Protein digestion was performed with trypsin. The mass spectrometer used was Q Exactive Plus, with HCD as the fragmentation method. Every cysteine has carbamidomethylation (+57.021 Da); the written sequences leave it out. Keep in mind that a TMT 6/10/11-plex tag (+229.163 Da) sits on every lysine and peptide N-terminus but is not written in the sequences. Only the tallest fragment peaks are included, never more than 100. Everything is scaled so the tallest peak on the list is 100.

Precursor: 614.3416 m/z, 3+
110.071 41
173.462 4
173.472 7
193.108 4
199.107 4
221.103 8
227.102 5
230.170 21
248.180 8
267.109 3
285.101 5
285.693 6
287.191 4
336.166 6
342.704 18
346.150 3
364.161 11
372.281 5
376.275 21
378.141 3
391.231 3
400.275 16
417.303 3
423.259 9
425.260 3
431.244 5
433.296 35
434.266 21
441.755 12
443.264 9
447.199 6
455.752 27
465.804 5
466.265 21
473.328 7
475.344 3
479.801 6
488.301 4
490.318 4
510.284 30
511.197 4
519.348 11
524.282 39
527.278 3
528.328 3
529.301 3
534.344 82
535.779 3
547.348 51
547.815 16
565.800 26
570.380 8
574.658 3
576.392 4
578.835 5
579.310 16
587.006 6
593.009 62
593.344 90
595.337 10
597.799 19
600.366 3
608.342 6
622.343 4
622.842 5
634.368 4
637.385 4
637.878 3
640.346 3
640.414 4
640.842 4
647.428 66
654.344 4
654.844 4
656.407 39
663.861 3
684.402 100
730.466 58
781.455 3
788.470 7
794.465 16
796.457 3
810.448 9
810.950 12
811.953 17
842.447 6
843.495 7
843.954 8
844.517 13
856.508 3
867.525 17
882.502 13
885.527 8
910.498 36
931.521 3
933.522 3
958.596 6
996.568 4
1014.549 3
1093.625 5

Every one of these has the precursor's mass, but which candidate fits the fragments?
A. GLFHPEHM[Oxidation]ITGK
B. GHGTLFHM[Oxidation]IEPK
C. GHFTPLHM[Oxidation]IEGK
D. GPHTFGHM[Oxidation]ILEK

A fits best.

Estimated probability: 0.99
Peak labels: 110.071 [immonium H]; 199.107 [int PE-CO]; 227.102 [int PE]; 230.170 [tag ion]; 267.109 [int EH]; 285.101 [int HM[Oxidation]]; 287.191 [b1]; 342.704 [b4++]; 346.150 [int HPE-H2O]; 364.161 [int HPE]; 372.281 [a2]; 376.275 [y1]; 391.231 [b5++]; 400.275 [b2]; 433.296 [y2]; 434.266 [y6-CH4SO++]; 455.752 [b6++]; 466.265 [y6++]; 511.197 [int PEHM[Oxidation]]; 519.348 [a3]; 524.282 [b7++]; 534.344 [y3]; 547.348 [b3]; 579.310 [y8++]; 593.009 [precursor-CH4SO+++]; 593.344 [precursor-CH4SO+++ isotope]; 597.799 [b8++]; 608.342 [precursor-H2O+++]; 647.428 [y4]; 654.344 [b9++]; 654.844 [b9++ isotope]; 656.407 [a4]; 684.402 [b4]; 730.466 [y5-CH4SO]; 781.455 [b5]; 794.465 [y5]; 867.525 [y6-CH4SO]; 882.502 [a6]; 910.498 [b6]; 931.521 [y6]; 996.568 [y7-CH4SO]; 1093.625 [y8-CH4SO]